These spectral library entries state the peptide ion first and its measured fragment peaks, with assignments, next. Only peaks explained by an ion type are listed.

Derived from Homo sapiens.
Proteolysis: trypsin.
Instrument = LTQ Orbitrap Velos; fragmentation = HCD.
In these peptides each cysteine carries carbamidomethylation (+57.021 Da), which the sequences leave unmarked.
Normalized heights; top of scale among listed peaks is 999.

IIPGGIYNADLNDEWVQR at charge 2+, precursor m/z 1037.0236
127.0863 39 int. PG-CO
136.0756 129 imm Y
155.0811 242 int. PG
159.0923 32 imm W
175.1184 154 y1
199.1800 311 a2
212.1025 999 int. PGG
227.1745 68 b2
228.1328 75 int. LN
278.1112 42 int. YN
286.1507 48 y2-NH3
303.1761 137 y2
325.1861 458 int. IPGG
402.2448 97 y3
438.2654 46 b5
488.2497 183 int. PGGIY
588.3257 167 y4
602.2928 65 int. PGGIYN
717.3651 318 y5
832.3958 93 y6
923.9391 48 y16++
946.4370 244 y7
1059.5232 243 y8
1245.5820 422 y10
1342.6107 71 y11-NH3
1359.6199 408 y11
1522.6924 447 y12
1523.6877 462 y12 isotope
1692.8005 50 y14
1749.8389 89 y15
1846.8654 120 y16
1847.8793 167 y16 isotope
Estimated probability: 0.99

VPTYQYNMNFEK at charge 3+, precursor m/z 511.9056
101.0707 68 imm Q
102.0548 25 imm E
104.0525 123 imm M
120.0804 179 imm F
129.1018 122 y1-H2O
130.0861 109 y1-NH3
136.0754 999 imm Y
147.1127 156 y1
169.1332 54 a2
171.1127 81 int. PT-CO
181.0966 88 int. PT-H2O
197.1277 76 b2
199.1072 122 int. PT
218.0949 26 int. NM-CO
234.1230 77 int. NF-CO
237.1226 81 int. TY-CO
246.0902 126 int. NM
247.1071 54 int. TY-H2O
249.1218 43 int. FE-CO
258.1445 130 y2-H2O
262.1175 49 int. NF
265.1171 41 int. TY
276.1547 98 y2
277.1178 23 int. FE
278.1150 30 int. YN
280.1644 51 b3-H2O
292.1279 71 int. YQ
298.1753 102 b3
344.1607 82 int. PTY-H2O
362.1708 47 int. PTY
423.2232 125 y3
433.2444 55 a4
443.2270 31 b4-H2O
461.2363 50 b4
490.2277 145 int. PTYQ
520.2387 48 y4-NH3
537.2656 154 y4
561.2996 33 a5
589.2969 108 b5
668.3055 102 y5
752.3617 36 b6
765.3294 41 y6-NH3
782.3493 56 y6
Estimated probability: 0.99